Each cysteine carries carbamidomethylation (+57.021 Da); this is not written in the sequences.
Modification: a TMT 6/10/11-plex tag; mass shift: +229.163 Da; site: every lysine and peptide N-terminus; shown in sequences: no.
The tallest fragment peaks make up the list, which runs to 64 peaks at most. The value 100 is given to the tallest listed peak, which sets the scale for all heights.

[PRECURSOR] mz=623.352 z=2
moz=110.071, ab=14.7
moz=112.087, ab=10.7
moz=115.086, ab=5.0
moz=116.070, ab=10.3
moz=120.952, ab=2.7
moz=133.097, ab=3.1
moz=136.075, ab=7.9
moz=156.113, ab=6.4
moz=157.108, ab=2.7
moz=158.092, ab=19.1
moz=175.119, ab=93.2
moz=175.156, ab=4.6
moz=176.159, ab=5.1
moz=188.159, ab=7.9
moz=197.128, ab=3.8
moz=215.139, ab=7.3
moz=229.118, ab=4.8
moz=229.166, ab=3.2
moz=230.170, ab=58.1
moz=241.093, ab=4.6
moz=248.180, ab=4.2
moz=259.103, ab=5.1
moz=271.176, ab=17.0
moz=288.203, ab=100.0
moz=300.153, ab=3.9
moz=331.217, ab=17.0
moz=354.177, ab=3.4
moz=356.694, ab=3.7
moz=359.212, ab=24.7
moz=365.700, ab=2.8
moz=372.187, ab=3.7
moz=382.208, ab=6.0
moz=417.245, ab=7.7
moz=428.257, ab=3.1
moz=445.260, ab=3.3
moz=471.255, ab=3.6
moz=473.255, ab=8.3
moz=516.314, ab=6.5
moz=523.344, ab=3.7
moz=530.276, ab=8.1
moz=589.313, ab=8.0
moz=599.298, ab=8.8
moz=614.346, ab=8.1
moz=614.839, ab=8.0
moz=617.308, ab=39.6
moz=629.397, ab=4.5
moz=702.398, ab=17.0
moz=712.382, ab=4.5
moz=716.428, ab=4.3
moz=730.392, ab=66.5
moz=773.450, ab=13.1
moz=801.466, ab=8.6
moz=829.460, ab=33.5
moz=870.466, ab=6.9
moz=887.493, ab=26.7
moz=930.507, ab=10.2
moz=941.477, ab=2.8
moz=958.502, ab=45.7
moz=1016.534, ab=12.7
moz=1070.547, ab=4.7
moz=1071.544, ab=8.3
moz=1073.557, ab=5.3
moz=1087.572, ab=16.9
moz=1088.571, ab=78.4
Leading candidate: ENGSLVEIR, confident, 99%
Elemental formula: C50[13C]4H93N14[15N]O18
Calculated monoisotopic mass: 1244.6928 Da
Matched intensity: 75%
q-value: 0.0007
Source protein: Large ribosomal subunit protein uL6 (RPL9, P32969)
Neutral mass: 1244.689 Da
Specificity: one end was not made by the enzyme
Annotation: 175.119: y1, 288.203: y2, 417.245: y3, 516.314: y4, 629.397: y5, 716.428: y6, 773.450: y7, 887.493: y8, 359.212: b1, 473.255: b2, 530.276: b3, 617.308: b4, 730.392: b5, 829.460: b6, 958.502: b7, 157.108: y1-H2O, 158.092: y1-NH3, 271.176: y2-NH3, 870.466: y8-NH3, 599.298: b4-H2O, 712.382: b5-H2O, 941.477: b7-NH3, 331.217: a1, 445.260: a2, 589.313: a4, 702.398: a5, 801.466: a6, 930.507: a7, 614.346: prec-H2O²⁺, 614.839: prec-NH3²⁺, 229.118: int VE, 241.093: int NGS-H2O, 259.103: int NGS, 372.187: int NGSL, 112.087: immonium R-NH3, 230.170: whole tag

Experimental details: Organism: Homo sapiens. Conditions of this sample: strain: SK-N-SH; material: cells; extract: streptavidin enrichment of probe-labelled proteins, tryptic peptides; fraction: fraction 2. Digestion protease: trypsin. Recorded with HCD fragmentation (instrument: Orbitrap Fusion).